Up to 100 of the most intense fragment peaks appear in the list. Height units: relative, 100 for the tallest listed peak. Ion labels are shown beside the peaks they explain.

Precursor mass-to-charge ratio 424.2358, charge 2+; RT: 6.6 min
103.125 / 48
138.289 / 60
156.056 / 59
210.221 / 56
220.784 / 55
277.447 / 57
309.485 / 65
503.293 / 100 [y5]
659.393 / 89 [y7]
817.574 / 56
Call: TSGVIGTGR (strong)
Formula: C34H62N12O13
Theoretical neutral mass: 846.4559 Da
Intensity explained: 29%
Bond coverage: 2 of 8
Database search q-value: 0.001
Observed mass: 846.457 Da
Order not shown by the fragments: T1-S2, G3-V4, I5-R9

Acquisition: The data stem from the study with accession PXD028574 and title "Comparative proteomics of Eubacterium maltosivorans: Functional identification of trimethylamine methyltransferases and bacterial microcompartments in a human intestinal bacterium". Derived from Eubacterium maltosivorans. Cell pellets were sonicated, reduced (DTT), denatured (urea), alkylated (acrylamide), cleaned up by PAC on speedbeads, trypsin-digested overnight; peptides analysed by nanoLC-MS/MS on an Orbitrap Exploris 480. Experimental condition: material: cells; medium: basal medium with 2.5 g/L peptone and 2.5 g/L yeast extract; treatment: carnitine; dose: 20 mM; time: late exponential phase. Peptides were produced with trypsin as the protease. Fragmentation by HCD; spectra measured on Orbitrap Exploris 480.